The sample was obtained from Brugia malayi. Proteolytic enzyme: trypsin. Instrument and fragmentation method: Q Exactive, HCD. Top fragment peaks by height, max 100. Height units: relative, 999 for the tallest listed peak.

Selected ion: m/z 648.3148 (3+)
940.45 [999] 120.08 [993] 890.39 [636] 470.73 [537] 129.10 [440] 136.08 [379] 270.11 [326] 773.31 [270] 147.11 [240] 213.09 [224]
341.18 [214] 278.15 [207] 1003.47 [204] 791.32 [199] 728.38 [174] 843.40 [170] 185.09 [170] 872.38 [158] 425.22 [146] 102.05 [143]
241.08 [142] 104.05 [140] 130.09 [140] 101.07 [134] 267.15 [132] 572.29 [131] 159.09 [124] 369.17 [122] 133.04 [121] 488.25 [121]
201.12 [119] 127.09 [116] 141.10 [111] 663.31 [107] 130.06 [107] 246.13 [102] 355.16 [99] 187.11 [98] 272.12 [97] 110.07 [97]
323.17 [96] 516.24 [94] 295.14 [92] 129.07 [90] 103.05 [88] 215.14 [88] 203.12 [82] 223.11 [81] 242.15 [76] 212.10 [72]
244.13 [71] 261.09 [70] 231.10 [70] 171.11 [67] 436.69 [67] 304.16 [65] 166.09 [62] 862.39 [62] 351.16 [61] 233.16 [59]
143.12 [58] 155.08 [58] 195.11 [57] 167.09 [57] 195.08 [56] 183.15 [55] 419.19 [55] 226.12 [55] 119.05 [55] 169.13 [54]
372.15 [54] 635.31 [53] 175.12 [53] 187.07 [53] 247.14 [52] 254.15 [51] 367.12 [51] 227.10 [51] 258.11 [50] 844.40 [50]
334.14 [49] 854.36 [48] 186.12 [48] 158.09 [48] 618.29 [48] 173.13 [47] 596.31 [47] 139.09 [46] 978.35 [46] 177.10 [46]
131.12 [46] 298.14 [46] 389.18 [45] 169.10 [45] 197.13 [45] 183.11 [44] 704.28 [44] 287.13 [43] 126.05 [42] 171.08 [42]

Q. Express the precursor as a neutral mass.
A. The expression (m/z − 1.00728) × 3 evaluates to 1941.923 Da.

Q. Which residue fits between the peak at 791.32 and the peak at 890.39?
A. Taking the difference yields 99.07, in agreement with valine (V), residue mass 99.07.

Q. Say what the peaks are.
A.
147.11 y1 +K
278.15 y2 +M
425.22 y3 +F
572.29 y4 +F
728.38 y6 +GV
843.40 y7 +D
940.45 y8 +P
470.73 y8 2+
389.18 b3 +KME
791.32 b7
890.39 b8 +V
1003.47 b9 +I
129.10 y1-H2O
130.09 y1-NH3
372.15 b3-NH3
773.31 b7-H2O
872.38 b8-H2O
436.69 b8-H2O 2+
862.39 a8
169.10 internal-SV-H2O
185.09 internal-PD-CO
187.07 internal-EG
187.11 internal-SV
213.09 internal-PD
226.12 internal-GSV-H2O
244.13 internal-GSV
247.14 internal-VF
261.09 internal-ME
267.15 internal-FF-CO
270.11 internal-PDG
272.12 internal-DGV
295.14 internal-FF
304.16 internal-GVF
369.17 internal-PDGV
419.19 internal-DGVF
516.24 internal-PDGVF
663.31 internal-PDGVFF
102.05 imm(E)
104.05 imm(M)
120.08 imm(F)

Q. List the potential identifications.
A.
  KMEEEGSVIPDGVFFMK	firm